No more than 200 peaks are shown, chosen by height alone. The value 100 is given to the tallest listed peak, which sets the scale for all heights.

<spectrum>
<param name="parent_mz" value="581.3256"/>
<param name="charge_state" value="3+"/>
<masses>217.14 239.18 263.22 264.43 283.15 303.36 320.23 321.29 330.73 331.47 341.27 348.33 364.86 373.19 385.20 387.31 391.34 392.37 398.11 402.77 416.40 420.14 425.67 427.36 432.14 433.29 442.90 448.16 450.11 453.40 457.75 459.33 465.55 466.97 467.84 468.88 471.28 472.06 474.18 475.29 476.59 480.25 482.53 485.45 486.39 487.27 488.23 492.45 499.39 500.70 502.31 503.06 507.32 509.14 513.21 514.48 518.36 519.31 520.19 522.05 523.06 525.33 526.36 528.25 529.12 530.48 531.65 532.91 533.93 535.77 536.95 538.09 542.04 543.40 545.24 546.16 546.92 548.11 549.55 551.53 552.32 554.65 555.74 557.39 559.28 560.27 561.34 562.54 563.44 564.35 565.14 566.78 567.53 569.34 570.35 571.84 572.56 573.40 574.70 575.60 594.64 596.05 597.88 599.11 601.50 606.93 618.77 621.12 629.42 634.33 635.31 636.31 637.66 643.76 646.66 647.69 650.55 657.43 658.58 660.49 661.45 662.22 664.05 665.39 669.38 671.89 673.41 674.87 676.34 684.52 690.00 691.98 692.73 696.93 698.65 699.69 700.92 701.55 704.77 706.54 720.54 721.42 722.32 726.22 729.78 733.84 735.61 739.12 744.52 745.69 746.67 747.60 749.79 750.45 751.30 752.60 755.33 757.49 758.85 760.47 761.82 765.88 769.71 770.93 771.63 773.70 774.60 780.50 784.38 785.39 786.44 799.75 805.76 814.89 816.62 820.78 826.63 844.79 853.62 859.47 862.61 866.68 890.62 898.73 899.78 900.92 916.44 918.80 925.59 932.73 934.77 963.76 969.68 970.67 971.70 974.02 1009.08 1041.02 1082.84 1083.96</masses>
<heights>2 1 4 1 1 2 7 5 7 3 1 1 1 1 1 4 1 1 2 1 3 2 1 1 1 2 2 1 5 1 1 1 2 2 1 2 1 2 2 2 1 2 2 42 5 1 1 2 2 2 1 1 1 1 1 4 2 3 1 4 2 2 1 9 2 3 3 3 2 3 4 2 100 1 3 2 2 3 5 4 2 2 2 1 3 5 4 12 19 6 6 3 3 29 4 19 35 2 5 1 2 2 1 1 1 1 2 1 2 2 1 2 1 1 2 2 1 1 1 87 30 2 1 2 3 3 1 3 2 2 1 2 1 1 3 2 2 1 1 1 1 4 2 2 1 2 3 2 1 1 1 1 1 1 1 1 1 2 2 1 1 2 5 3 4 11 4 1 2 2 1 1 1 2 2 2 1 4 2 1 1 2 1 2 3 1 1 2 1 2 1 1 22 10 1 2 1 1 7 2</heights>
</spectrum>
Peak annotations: 303.36 y2, 416.40 y3, 563.44 y4, 660.49 y5, 773.70 y6, 844.79 y7, 698.65 b6, 769.71 b7, 898.73 b8, 969.68 b9, 485.45 b9²⁺, 1082.84 b10, 542.04 b10²⁺, 564.35 y4 13C, 661.45 y5 13C, 774.60 y6 13C, 970.67 b9 13C, 1083.96 b10 13C
Best hit: DRVDVLAEALPFIQR
Estimated confidence: 99%
Modifications: none | Calculated monoisotopic mass: 1740.9523 Da | Bond coverage: 8 of 14 | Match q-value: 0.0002 | Neutral mass: 1740.955 Da | Stretches of unproven order: D1-L6, Q14-R15

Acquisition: Source species: Selaginella moellendorffii. Experimental condition: run type: fraction series; material: green tissue; extract: native protein extract, size exclusion chromatography; fraction: SEC fraction 05. Digestion was done with trypsin. MS instrument: Orbitrap Fusion Lumos. Fragments were measured at unit resolution, so match them within 0.5 m/z.